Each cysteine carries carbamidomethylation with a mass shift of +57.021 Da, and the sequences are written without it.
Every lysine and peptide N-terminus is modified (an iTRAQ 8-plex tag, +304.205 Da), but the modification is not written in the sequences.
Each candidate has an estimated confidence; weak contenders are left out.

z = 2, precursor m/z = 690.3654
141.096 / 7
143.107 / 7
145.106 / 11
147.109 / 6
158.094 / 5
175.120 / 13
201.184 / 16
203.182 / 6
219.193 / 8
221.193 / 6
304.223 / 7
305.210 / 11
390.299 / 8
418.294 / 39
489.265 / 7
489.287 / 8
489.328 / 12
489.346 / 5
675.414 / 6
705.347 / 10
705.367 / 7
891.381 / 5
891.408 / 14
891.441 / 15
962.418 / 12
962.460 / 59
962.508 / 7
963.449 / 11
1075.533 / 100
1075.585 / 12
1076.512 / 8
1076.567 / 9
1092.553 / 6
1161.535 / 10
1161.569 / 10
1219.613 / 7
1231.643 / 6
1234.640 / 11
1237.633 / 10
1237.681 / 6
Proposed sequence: LAGESESNLR, very high, 99%
Calculated monoisotopic mass: 1378.7359 Da
Cleavages seen: 6 of 9
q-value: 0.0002
Residues the ladder does not order: G3-E4, S5-E6, S7-N8
Fragment ions:
m/z 175.120: y1
m/z 489.287: y4
m/z 705.347: y6
m/z 891.408: y8
m/z 962.460: y9
m/z 418.294: b1
m/z 489.328: b2
m/z 1092.553: b8
m/z 158.094: y1-NH3
m/z 1075.533: b8-NH3
m/z 390.299: a1

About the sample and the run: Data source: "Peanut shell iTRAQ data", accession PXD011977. The sample analysed here came from Arachis hypogaea. Conditions of this sample: run type: fraction series; material: shell; extract: high-pH reversed-phase peptide fraction; itraq channels: mixed treatment conditions. Digestion was done with trypsin. These spectra were measured on TripleTOF 5600.